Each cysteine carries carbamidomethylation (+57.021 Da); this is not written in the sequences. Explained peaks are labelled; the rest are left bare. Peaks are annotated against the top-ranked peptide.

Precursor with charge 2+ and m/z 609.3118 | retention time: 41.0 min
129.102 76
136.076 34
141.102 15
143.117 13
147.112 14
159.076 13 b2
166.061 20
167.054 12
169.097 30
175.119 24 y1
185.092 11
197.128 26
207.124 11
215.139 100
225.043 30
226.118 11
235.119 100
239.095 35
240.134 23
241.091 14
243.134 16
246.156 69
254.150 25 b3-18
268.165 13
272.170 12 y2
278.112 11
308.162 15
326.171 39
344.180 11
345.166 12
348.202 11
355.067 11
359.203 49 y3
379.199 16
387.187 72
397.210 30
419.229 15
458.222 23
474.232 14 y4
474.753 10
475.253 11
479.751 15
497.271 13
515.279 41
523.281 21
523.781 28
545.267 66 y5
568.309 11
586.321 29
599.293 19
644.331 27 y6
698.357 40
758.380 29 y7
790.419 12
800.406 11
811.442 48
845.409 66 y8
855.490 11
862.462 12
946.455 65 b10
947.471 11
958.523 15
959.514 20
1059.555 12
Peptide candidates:
1) GTLTSNVADSPR: very high, 99%
Mods: none
Formula: C49H84N16O20
Calculated monoisotopic mass: 1216.6048 Da
Matched intensity: 23%
Cleavages seen: 9 of 11
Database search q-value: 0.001
Protein: Translocating chain-associated membrane protein 1 (TRAM1, Q15629)
Residues: 356-367
Protein's organism: Homo sapiens
Neutral mass: 1216.609 Da
Termini: one end was not made by the enzyme
Residues whose order the peaks leave open: G1-T2, L3-T4

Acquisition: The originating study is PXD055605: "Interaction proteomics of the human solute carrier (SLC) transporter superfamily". This sample is of Homo sapiens origin. Conditions of this sample: strain: HEK 293 Jump In T-REx; material: cells; genotype: overexpression of strep-HA-tagged SLC15A3; treatment: doxycycline induction; dose: 1 µg/mL doxycycline; time: 24 h induction; medium: high-glucose DMEM with 10% FBS; extract: StrepTactin affinity purification. Peptides were generated by digestion with trypsin. MS2 spectra: HCD, acquired on Q Exactive.